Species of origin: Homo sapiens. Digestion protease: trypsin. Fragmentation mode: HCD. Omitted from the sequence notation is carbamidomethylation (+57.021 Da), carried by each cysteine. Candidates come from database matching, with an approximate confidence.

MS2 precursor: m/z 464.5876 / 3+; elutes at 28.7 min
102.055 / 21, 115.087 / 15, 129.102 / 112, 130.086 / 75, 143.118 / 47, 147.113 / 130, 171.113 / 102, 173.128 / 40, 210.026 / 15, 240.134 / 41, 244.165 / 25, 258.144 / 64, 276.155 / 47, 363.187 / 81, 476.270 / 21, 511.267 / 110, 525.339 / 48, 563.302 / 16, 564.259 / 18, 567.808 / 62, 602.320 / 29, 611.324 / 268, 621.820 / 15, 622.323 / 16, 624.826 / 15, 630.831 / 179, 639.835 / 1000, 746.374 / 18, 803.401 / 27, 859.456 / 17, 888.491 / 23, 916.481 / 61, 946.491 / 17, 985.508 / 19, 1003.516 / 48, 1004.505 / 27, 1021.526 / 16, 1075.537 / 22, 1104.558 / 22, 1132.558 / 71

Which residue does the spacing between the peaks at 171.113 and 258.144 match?
The observed gap, 87.031, agrees with the residue mass of serine (S), 87.032.

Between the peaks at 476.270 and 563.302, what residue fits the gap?
The two peaks differ by 87.032; this matches serine (S), residue mass 87.032.

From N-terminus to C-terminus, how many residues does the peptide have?
13 residues.

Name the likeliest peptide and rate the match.
1. IGSISRQSSLSEK (confidence 99%)

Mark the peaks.
102.055 is Imm-E, 129.102 is y1-H2O, 130.086 is y1-NH3, 143.118 is a2, 147.113 is y1, 171.113 is b2, 240.134 is b3-H2O, 258.144 is b3, 276.155 is y2, 363.187 is y3, 476.270 is y4, 511.267 is y9++, 563.302 is y5, 567.808 is y10++, 602.320 is y11-H2O++, 611.324 is y11++, 630.831 is y12-H2O++, 639.835 is y12++, 888.491 is a9, 916.481 is b9, 1003.516 is y9-H2O, 1004.505 is y9-NH3, 1021.526 is y9

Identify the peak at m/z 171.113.
What appears at m/z 171.113 is b2, namely the first 2 residues (IG), charge 1+.